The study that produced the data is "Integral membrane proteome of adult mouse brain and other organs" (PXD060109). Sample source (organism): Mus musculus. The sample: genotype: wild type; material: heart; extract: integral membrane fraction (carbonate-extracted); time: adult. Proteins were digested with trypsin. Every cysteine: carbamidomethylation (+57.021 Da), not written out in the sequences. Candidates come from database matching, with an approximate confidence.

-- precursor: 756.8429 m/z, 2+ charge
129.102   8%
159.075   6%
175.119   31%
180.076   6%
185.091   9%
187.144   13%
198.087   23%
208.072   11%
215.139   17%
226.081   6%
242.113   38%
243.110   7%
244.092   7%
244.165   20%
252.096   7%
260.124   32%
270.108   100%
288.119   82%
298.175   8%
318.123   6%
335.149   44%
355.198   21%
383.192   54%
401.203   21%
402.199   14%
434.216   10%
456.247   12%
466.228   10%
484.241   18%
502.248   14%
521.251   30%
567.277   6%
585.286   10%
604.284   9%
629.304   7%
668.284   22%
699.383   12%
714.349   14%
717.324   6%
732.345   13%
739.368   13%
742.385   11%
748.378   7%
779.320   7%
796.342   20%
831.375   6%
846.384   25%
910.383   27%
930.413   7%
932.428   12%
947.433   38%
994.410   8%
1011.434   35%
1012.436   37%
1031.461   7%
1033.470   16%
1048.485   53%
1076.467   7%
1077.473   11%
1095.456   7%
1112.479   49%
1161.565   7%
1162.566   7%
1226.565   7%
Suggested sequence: (+27.99)-TGTLTTNQM(+15.99)SVCR (60%); or TGT(+27.99)LTTNQM(+15.99)SVCR (25%)
Observed mass: 1511.671 Da
Annotated peaks for the first candidate:
* 270.108 = b3-H2O
* 288.119 = b3
* 383.192 = b4-H2O
* 1048.485 = y9-CH4SO
* 1112.479 = y9
* 335.149 = y2
* 947.433 = y8-CH4SO
* 1012.436 = y8 isotope
* 1011.434 = y8
* 260.124 = a3
* 175.119 = y1
* 521.251 = y4
* 910.383 = y7
* 846.384 = y7-CH4SO
* 668.284 = y5
* 401.203 = b4
* 796.342 = y6
* 484.241 = b5-H2O
* 215.139 = TL internal
* 502.248 = b5
* 732.345 = y6-CH4SO
* 187.144 = TL-CO internal
* 434.216 = y3
* 585.286 = b6-H2O
* 604.284 = y10-H2O++
* 994.410 = y8-NH3
* 243.110 = NQ internal
* 779.320 = y6-NH3
* 1162.566 = y10-CH4SO isotope
* 1161.565 = y10-CH4SO
* 1095.456 = y9-NH3
* 159.075 = a2
* 318.123 = y2-NH3